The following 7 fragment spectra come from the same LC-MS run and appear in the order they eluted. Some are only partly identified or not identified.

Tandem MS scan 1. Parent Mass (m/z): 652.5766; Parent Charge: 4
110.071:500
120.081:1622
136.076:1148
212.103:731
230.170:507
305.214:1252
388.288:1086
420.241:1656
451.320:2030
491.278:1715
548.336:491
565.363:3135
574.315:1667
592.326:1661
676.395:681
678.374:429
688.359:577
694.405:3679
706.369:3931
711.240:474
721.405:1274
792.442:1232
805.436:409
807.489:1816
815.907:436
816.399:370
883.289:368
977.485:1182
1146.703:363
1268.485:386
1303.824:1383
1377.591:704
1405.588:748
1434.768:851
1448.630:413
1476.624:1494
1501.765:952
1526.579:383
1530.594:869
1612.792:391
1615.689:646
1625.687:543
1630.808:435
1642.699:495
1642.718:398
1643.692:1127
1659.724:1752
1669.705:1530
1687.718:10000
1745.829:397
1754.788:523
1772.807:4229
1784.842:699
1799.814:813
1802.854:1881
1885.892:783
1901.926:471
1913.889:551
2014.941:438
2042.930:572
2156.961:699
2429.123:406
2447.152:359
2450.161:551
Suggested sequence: [TMTpro]-DATNVGDEGGFAPNILENK[TMTpro] plus a calcium ion in place of two protons (+37.947 Da), site not determined (0.90)
Matched peaks:
110.071:500 n/a
120.081:1622 immonium F
136.076:1148 n/a
212.103:731 internal PN
230.170:507 n/a
305.214:1252 whole tag
388.288:1086 n/a
420.241:1656 b1
451.320:2030 y1
491.278:1715 b2
548.336:491 y2-NH3
565.363:3135 y2
574.315:1667 b3-H2O
592.326:1661 b3
676.395:681 y3-H2O
678.374:429 a4
688.359:577 b4-H2O
694.405:3679 y3
706.369:3931 b4
711.240:474 n/a
721.405:1274 n/a
792.442:1232 n/a
805.436:409 b5
807.489:1816 y4
815.907:436 y12 2+
816.399:370 n/a
883.289:368 n/a
977.485:1182 b7
1146.703:363 n/a
1268.485:386 n/a
1303.824:1383 n/a
1377.591:704 a11
1405.588:748 b11
1434.768:851 n/a
1448.630:413 a12
1476.624:1494 b12
1501.765:952 n/a
1526.579:383 n/a
1530.594:869 n/a
1612.792:391 y12-H2O
1615.689:646 n/a
1625.687:543 n/a
1630.808:435 y12
1642.699:495 n/a
1642.718:398 n/a
1643.692:1127 n/a
1659.724:1752 a14
1669.705:1530 b14-H2O
1687.718:10000 b14
1745.829:397 y13
1754.788:523 n/a
1772.807:4229 n/a
1784.842:699 y14-H2O
1799.814:813 n/a
1802.854:1881 y14
1885.892:783 a16
1901.926:471 y15
1913.889:551 b16
2014.941:438 a17
2042.930:572 b17
2156.961:699 b18
2429.123:406 n/a
2447.152:359 n/a
2450.161:551 n/a

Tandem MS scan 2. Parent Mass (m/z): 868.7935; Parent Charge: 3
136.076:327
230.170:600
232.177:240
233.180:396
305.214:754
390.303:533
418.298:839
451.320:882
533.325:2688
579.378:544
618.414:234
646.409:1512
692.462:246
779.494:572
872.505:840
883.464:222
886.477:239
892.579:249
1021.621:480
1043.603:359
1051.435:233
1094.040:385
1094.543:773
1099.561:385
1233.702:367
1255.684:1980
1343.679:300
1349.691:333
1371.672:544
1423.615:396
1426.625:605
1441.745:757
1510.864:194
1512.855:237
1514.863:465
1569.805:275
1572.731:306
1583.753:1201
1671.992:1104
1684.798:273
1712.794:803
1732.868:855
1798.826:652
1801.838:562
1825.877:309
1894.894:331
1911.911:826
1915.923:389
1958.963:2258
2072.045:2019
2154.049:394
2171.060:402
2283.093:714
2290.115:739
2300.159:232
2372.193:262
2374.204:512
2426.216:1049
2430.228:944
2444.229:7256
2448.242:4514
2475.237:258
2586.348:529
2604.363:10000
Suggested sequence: [TMTpro]-IDLPEYQGEPDEISIQK[TMTpro] and a sodium ion in place of a proton (+21.982 Da), position not fixed by the fragments (0.90)
Matched peaks:
136.076:327 immonium Y
230.170:600 n/a
232.177:240 n/a
233.180:396 n/a
305.214:754 whole tag
390.303:533 a1
418.298:839 b1
451.320:882 y1
533.325:2688 b2
579.378:544 y2
618.414:234 a3
646.409:1512 b3
692.462:246 y3
779.494:572 y4
872.505:840 b5
883.464:222 n/a
886.477:239 n/a
892.579:249 y5
1021.621:480 y6
1043.603:359 n/a
1051.435:233 n/a
1094.040:385 y16 2+
1094.543:773 y16 2+ M+1
1099.561:385 n/a
1233.702:367 n/a
1255.684:1980 y8
1343.679:300 n/a
1349.691:333 b9
1371.672:544 n/a
1423.615:396 n/a
1426.625:605 n/a
1441.745:757 y10
1510.864:194 n/a
1512.855:237 n/a
1514.863:465 n/a
1569.805:275 y11
1572.731:306 n/a
1583.753:1201 b11
1671.992:1104 n/a
1684.798:273 a12
1712.794:803 b12
1732.868:855 y12
1798.826:652 n/a
1801.838:562 n/a
1825.877:309 b13
1894.894:331 b14-H2O
1911.911:826 n/a
1915.923:389 n/a
1958.963:2258 y14
2072.045:2019 y15
2154.049:394 b16
2171.060:402 n/a
2283.093:714 n/a
2290.115:739 n/a
2300.159:232 n/a
2372.193:262 n/a
2374.204:512 n/a
2426.216:1049 n/a
2430.228:944 n/a
2444.229:7256 n/a
2448.242:4514 n/a
2475.237:258 n/a
2586.348:529 n/a
2604.363:10000 p

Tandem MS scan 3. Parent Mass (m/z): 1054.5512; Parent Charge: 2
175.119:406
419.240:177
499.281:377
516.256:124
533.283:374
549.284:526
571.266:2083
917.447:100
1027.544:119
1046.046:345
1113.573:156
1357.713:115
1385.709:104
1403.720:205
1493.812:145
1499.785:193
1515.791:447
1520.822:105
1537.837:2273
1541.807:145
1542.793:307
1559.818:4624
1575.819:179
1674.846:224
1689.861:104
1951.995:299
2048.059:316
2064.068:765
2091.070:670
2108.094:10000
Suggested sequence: [TMTpro]-EDPLLTPVPASENPFR and a sodium ion in place of a proton (+21.982 Da), position not fixed by the fragments (0.40)
Matched peaks:
175.119:406 y1
419.240:177 y3
499.281:377 n/a
516.256:124 y4-NH3
533.283:374 y4
549.284:526 n/a
571.266:2083 b2
917.447:100 y8
1027.544:119 n/a
1046.046:345 p-NH3 2+
1113.573:156 y10
1357.713:115 n/a
1385.709:104 n/a
1403.720:205 n/a
1493.812:145 n/a
1499.785:193 n/a
1515.791:447 n/a
1520.822:105 y14-NH3
1537.837:2273 y14
1541.807:145 n/a
1542.793:307 n/a
1559.818:4624 n/a
1575.819:179 b12
1674.846:224 y15
1689.861:104 b13
1951.995:299 n/a
2048.059:316 n/a
2064.068:765 n/a
2091.070:670 n/a
2108.094:10000 p

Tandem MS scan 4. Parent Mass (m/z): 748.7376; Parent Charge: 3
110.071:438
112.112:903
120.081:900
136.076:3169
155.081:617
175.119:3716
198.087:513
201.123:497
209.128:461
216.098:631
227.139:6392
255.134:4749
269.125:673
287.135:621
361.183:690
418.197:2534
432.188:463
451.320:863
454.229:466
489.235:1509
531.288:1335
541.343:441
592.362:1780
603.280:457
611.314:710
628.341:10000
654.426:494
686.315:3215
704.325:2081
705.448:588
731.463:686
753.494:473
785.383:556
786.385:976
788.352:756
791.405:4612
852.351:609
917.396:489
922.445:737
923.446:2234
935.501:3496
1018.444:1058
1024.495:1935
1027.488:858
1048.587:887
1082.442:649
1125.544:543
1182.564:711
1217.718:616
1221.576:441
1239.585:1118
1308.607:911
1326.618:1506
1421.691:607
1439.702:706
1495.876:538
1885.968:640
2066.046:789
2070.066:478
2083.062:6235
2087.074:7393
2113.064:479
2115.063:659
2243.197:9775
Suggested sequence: [TMTpro]-HVLVILTDMSSYAEALR, carrying a sodium ion in place of a proton (+21.982 Da) at an undetermined site (0.35)
Matched peaks:
110.071:438 immonium H
112.112:903 n/a
120.081:900 n/a
136.076:3169 immonium Y
155.081:617 n/a
175.119:3716 y1
198.087:513 n/a
201.123:497 n/a
209.128:461 n/a
216.098:631 n/a
227.139:6392 n/a
255.134:4749 n/a
269.125:673 n/a
287.135:621 n/a
361.183:690 n/a
418.197:2534 n/a
432.188:463 n/a
451.320:863 n/a
454.229:466 n/a
489.235:1509 n/a
531.288:1335 n/a
541.343:441 b2
592.362:1780 n/a
603.280:457 n/a
611.314:710 n/a
628.341:10000 n/a
654.426:494 b3
686.315:3215 n/a
704.325:2081 n/a
705.448:588 n/a
731.463:686 n/a
753.494:473 b4
785.383:556 n/a
786.385:976 n/a
788.352:756 n/a
791.405:4612 y7-H2O
852.351:609 n/a
917.396:489 n/a
922.445:737 n/a
923.446:2234 n/a
935.501:3496 n/a
1018.444:1058 n/a
1024.495:1935 n/a
1027.488:858 y9
1048.587:887 n/a
1082.442:649 n/a
1125.544:543 n/a
1182.564:711 n/a
1217.718:616 b8
1221.576:441 n/a
1239.585:1118 n/a
1308.607:911 n/a
1326.618:1506 n/a
1421.691:607 n/a
1439.702:706 n/a
1495.876:538 n/a
1885.968:640 b14
2066.046:789 n/a
2070.066:478 n/a
2083.062:6235 n/a
2087.074:7393 n/a
2113.064:479 n/a
2115.063:659 n/a
2243.197:9775 n/a

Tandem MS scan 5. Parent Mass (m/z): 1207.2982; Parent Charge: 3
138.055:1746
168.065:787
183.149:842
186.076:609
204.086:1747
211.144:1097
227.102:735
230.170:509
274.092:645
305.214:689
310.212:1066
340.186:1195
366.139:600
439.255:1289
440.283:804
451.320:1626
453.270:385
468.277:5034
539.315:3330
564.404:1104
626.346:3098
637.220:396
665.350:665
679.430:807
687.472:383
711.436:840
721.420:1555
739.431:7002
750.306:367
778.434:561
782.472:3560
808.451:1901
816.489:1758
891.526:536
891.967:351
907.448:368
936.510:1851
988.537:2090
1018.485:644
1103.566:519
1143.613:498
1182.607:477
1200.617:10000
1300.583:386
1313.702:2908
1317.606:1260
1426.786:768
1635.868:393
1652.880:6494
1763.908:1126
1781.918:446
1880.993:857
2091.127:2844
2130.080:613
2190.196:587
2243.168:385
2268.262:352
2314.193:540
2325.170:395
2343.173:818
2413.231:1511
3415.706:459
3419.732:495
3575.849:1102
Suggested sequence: [TMTpro]-YASIC[Trioxidation]QQNGIVPIVEPEILPDGDHDLK[TMTpro] (0.90)
Modified residues: a TMTpro tag on the N-terminus, trioxidation on C5 and a TMTpro tag on K27; Error: -0.2 ppm; Backbone bonds with an ion: 20 of 26
Matched peaks:
138.055:1746 n/a
168.065:787 n/a
183.149:842 internal PI-CO
186.076:609 n/a
204.086:1747 n/a
211.144:1097 internal PI
227.102:735 internal EP
230.170:509 n/a
274.092:645 n/a
305.214:689 whole tag
310.212:1066 internal IVP
340.186:1195 internal PEI
366.139:600 n/a
439.255:1289 internal PIVE
440.283:804 a1
451.320:1626 y1
453.270:385 internal PEIL
468.277:5034 b1
539.315:3330 b2
564.404:1104 y2
626.346:3098 b3
637.220:396 internal PDGDHD
665.350:665 internal PIVEPE
679.430:807 y3
687.472:383 n/a
711.436:840 a4
721.420:1555 b4-H2O
739.431:7002 b4
750.306:367 n/a
778.434:561 n/a
782.472:3560 n/a
808.451:1901 n/a
816.489:1758 y4
891.526:536 n/a
891.967:351 n/a
907.448:368 n/a
936.510:1851 n/a
988.537:2090 y6
1018.485:644 b6
1103.566:519 y7
1143.613:498 n/a
1182.607:477 y8-H2O
1200.617:10000 y8
1300.583:386 b9-NH3
1313.702:2908 y9
1317.606:1260 b9
1426.786:768 y10
1635.868:393 y12-NH3
1652.880:6494 y12
1763.908:1126 y13-H2O
1781.918:446 y13
1880.993:857 y14
2091.127:2844 y16
2130.080:613 n/a
2190.196:587 y17
2243.168:385 n/a
2268.262:352 n/a
2314.193:540 n/a
2325.170:395 n/a
2343.173:818 n/a
2413.231:1511 n/a
3415.706:459 n/a
3419.732:495 n/a
3575.849:1102 n/a

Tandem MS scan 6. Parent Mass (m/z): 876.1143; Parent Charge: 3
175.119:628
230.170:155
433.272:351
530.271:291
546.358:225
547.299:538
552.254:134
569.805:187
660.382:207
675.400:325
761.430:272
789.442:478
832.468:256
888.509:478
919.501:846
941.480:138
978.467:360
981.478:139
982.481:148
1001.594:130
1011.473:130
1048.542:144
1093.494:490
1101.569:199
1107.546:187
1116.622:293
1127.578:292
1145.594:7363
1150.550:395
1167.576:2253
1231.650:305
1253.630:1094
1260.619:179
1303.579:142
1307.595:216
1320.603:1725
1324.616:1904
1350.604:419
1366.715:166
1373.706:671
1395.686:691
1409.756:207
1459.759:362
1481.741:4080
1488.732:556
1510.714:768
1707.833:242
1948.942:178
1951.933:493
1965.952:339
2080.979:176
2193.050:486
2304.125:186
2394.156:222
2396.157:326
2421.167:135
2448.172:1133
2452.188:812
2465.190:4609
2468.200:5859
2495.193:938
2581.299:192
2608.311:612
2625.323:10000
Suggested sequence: [TMTpro]-QLENVLDDLDPESATLPAGFR and a sodium ion in place of a proton (+21.982 Da), position not fixed by the fragments (0.90)
Matched peaks:
175.119:628 y1
230.170:155 n/a
433.272:351 b1
530.271:291 y5-NH3
546.358:225 b2
547.299:538 y5
552.254:134 n/a
569.805:187 n/a
660.382:207 y6
675.400:325 b3
761.430:272 y7
789.442:478 b4
832.468:256 y8
888.509:478 b5
919.501:846 y9
941.480:138 n/a
978.467:360 n/a
981.478:139 n/a
982.481:148 n/a
1001.594:130 b6
1011.473:130 n/a
1048.542:144 y10
1093.494:490 n/a
1101.569:199 n/a
1107.546:187 n/a
1116.622:293 b7
1127.578:292 y11-H2O
1145.594:7363 y11
1150.550:395 n/a
1167.576:2253 n/a
1231.650:305 n/a
1253.630:1094 b8
1260.619:179 y12
1303.579:142 n/a
1307.595:216 n/a
1320.603:1725 n/a
1324.616:1904 n/a
1350.604:419 n/a
1366.715:166 b9
1373.706:671 y13
1395.686:691 n/a
1409.756:207 n/a
1459.759:362 n/a
1481.741:4080 b10
1488.732:556 n/a
1510.714:768 y14
1707.833:242 b12
1948.942:178 b15-H2O
1951.933:493 y18
1965.952:339 n/a
2080.979:176 y19
2193.050:486 n/a
2304.125:186 n/a
2394.156:222 n/a
2396.157:326 n/a
2421.167:135 n/a
2448.172:1133 n/a
2452.188:812 n/a
2465.190:4609 n/a
2468.200:5859 n/a
2495.193:938 n/a
2581.299:192 n/a
2608.311:612 n/a
2625.323:10000 n/a

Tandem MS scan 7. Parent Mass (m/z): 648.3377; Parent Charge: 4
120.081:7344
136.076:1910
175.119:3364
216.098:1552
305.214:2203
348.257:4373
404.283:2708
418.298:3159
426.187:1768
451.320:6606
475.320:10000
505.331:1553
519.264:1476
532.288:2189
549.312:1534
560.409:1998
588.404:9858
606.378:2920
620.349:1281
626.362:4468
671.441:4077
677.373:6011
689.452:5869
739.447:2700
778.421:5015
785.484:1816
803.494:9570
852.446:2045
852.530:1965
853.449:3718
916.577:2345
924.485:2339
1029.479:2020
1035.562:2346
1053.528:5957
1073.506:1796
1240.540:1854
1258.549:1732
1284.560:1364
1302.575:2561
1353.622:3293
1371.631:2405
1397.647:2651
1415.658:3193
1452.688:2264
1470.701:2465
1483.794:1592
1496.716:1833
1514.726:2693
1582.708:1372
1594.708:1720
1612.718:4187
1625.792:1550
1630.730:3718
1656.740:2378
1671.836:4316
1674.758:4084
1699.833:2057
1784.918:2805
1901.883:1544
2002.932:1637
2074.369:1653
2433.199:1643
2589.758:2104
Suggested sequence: [TMTpro]-LGITNLC[Carbamidomethyl]VIGGDGSLTGANLFR and a calcium ion in place of two protons (+37.947 Da), position not fixed by the fragments (0.90)
Matched peaks:
120.081:7344 immonium F
136.076:1910 n/a
175.119:3364 y1
216.098:1552 internal TN
305.214:2203 whole tag
348.257:4373 n/a
404.283:2708 n/a
418.298:3159 b1
426.187:1768 n/a
451.320:6606 n/a
475.320:10000 b2
505.331:1553 n/a
519.264:1476 n/a
532.288:2189 y4-NH3
549.312:1534 y4
560.409:1998 a3
588.404:9858 b3
606.378:2920 n/a
620.349:1281 y5
626.362:4468 n/a
671.441:4077 b4-H2O
677.373:6011 y6
689.452:5869 b4
739.447:2700 n/a
778.421:5015 y7
785.484:1816 b5-H2O
803.494:9570 b5
852.446:2045 n/a
852.530:1965 n/a
853.449:3718 n/a
916.577:2345 b6
924.485:2339 n/a
1029.479:2020 n/a
1035.562:2346 y10
1053.528:5957 n/a
1073.506:1796 n/a
1240.540:1854 n/a
1258.549:1732 n/a
1284.560:1364 y13-H2O
1302.575:2561 y13
1353.622:3293 n/a
1371.631:2405 n/a
1397.647:2651 y14-H2O
1415.658:3193 y14
1452.688:2264 n/a
1470.701:2465 n/a
1483.794:1592 n/a
1496.716:1833 y15-H2O
1514.726:2693 y15
1582.708:1372 n/a
1594.708:1720 n/a
1612.718:4187 n/a
1625.792:1550 n/a
1630.730:3718 n/a
1656.740:2378 y16-H2O
1671.836:4316 a14
1674.758:4084 y16
1699.833:2057 b14
1784.918:2805 n/a
1901.883:1544 y18
2002.932:1637 y19
2074.369:1653 n/a
2433.199:1643 n/a
2589.758:2104 n/a

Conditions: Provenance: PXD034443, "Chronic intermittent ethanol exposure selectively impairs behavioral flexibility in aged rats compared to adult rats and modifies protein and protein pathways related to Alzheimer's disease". Species of origin: Rattus norvegicus. Recorded for this sample: material: hippocampus; time: aged (70 weeks old at start); tmt mix: ethanol gavage and water gavage rats; fraction: 18. Digest: trypsin. Analysis was carried out on Q Exactive HF.